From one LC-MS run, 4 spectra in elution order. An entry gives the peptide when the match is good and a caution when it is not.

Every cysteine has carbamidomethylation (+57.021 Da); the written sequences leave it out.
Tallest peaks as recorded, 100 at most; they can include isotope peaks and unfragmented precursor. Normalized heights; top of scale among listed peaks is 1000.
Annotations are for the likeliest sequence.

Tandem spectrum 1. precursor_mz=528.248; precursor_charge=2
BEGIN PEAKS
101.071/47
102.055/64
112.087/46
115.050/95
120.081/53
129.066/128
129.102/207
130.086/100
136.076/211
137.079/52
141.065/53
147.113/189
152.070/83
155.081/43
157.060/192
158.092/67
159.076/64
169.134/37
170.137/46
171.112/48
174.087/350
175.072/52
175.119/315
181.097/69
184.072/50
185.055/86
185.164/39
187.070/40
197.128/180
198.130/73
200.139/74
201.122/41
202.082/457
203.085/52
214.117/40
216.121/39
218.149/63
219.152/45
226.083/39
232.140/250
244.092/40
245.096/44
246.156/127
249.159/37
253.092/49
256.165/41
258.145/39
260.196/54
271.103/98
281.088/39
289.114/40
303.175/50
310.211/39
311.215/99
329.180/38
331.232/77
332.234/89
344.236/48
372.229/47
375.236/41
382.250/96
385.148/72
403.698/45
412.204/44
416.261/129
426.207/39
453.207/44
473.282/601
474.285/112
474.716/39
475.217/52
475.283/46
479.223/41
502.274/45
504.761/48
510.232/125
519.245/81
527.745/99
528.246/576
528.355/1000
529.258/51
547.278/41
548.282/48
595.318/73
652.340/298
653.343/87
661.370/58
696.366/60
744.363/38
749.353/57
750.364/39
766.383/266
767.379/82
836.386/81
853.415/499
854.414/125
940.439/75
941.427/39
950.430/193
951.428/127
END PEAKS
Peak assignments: -
Best candidate: unknown

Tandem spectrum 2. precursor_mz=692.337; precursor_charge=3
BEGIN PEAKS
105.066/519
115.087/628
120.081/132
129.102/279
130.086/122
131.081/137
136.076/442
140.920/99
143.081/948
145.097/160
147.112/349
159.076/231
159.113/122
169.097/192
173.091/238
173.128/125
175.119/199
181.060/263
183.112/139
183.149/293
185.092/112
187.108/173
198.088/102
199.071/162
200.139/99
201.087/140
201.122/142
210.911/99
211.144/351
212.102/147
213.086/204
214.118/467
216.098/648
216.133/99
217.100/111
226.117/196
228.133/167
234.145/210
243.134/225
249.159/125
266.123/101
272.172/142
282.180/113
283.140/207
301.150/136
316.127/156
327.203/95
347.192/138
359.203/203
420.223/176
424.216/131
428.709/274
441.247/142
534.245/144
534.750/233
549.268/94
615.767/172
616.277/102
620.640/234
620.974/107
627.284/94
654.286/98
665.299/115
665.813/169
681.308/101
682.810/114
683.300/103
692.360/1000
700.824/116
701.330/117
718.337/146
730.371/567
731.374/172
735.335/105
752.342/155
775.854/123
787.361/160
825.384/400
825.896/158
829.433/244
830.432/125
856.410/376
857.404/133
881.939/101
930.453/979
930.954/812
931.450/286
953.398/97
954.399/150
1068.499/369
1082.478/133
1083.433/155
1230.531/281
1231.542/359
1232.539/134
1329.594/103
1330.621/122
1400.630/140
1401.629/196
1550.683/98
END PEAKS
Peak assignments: 147.112 y(1) +K, 347.192 y(3) +AE, 735.335 y(6) +MQE, 718.337 y(13)^2+, 1550.683 y(14) +D, 775.854 y(14)^2+, 825.384 y(15)^2+ +V, 881.939 y(16)^2+ +L, 930.453 y(17)^2+ +P, 620.640 y(17)^3+, 216.098 b(2) +SQ, 129.102 y(1)-H2O, 130.086 y(1)-NH3, 198.088 b(2)-H2O, 199.071 b(2)-NH3, 217.100 b(2) iso1, 620.974 y(17)^3+ iso1, 930.954 y(17)^2+ iso1, 931.450 y(17)^2+ iso2
Best candidate: SQPLVDTAGKDEVMQEAEK
Est. probability: 99%
Theoretical neutral mass: 2073.9888 Da | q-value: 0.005 | Protein match: MBD domain-containing protein (AXG93_3102s1610, A0A176W8J5) | Organism: Marchantia polymorpha

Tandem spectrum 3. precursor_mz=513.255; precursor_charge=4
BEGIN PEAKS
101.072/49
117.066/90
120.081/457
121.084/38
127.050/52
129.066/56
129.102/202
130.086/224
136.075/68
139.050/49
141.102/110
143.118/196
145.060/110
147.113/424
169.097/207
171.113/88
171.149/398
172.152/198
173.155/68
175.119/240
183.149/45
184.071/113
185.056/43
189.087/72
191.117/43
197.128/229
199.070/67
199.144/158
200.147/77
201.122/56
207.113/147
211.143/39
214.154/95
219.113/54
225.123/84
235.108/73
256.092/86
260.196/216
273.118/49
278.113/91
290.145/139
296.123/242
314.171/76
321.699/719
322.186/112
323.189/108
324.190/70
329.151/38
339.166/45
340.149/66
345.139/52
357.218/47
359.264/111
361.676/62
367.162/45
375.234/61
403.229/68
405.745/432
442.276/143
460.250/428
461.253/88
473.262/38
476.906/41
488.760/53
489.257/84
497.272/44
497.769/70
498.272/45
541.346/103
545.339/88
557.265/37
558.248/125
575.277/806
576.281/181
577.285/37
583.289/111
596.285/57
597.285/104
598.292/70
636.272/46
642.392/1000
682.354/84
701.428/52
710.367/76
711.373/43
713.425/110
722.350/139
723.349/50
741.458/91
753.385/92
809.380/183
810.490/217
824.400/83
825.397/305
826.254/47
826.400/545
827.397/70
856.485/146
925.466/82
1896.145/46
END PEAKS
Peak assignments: -
Best candidate: no peptide assigned

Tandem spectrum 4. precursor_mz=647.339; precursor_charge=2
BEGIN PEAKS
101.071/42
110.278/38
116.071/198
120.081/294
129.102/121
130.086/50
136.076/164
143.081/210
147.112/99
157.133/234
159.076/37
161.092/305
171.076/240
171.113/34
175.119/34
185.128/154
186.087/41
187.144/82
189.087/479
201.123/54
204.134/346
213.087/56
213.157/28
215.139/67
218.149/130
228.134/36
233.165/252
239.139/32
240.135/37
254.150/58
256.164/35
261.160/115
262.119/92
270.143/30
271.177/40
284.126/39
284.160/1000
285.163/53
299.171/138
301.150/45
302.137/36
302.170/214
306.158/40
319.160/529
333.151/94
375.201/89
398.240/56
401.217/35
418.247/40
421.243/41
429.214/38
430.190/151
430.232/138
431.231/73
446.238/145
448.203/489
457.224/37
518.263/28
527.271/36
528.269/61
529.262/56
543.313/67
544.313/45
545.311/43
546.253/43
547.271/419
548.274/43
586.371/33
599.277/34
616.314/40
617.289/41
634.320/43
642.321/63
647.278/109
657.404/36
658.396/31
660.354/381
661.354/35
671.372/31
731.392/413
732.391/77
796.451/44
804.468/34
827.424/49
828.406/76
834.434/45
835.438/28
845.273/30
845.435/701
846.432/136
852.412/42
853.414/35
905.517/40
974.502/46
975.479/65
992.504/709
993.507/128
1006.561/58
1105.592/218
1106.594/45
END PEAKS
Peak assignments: -
Best candidate: not identified

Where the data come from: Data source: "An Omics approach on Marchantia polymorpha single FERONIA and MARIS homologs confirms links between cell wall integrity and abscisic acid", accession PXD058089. Species of origin: Marchantia polymorpha. Experimental condition: run type: fraction series; material: thallus with rhizoids; pooled conditions: Tak-1, Tak-2, Mpfer-1, Mpmri-1; extract: strong cation exchange fractionation; fraction: SCX fraction 5. Digestion was done with trypsin. Instrument and fragmentation method: Q Exactive Plus, HCD.